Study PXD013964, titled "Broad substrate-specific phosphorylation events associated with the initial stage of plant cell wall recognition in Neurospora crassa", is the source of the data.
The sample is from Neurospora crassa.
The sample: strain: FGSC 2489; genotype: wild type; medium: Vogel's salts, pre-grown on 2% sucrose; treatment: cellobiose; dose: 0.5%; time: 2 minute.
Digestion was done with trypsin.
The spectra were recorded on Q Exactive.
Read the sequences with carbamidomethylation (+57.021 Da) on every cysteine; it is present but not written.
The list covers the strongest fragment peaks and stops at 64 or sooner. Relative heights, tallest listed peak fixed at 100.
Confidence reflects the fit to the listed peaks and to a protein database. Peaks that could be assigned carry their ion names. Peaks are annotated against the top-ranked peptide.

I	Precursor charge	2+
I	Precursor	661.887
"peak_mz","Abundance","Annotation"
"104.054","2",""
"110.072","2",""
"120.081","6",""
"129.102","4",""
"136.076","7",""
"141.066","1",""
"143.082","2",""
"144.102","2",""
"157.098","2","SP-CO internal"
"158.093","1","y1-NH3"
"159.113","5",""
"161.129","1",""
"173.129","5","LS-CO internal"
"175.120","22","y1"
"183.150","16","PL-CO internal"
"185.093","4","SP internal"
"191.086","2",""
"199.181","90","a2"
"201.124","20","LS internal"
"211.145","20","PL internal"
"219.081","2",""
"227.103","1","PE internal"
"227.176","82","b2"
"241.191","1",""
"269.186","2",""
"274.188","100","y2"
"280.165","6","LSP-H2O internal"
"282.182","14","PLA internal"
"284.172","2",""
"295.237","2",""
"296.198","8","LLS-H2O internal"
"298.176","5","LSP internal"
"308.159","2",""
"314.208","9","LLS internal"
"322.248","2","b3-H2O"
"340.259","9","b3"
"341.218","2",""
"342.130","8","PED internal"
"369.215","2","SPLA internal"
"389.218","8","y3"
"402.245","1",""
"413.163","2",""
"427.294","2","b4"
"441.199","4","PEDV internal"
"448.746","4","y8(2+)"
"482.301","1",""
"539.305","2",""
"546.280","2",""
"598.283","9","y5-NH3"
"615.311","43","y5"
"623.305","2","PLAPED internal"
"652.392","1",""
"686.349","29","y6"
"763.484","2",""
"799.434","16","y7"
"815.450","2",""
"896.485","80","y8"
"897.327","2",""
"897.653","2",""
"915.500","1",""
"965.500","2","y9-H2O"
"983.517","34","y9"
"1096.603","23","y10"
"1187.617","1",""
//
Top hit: LLLSPLAPEDVR
Confidence in the match: very high, 99%
Also possible: n/a
Mods: none
Calculated mass: 1321.7606 Da
Cleavages seen: 9 of 11
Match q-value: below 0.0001
Species: Neurospora crassa
Residues the ladder does not order: P8-E9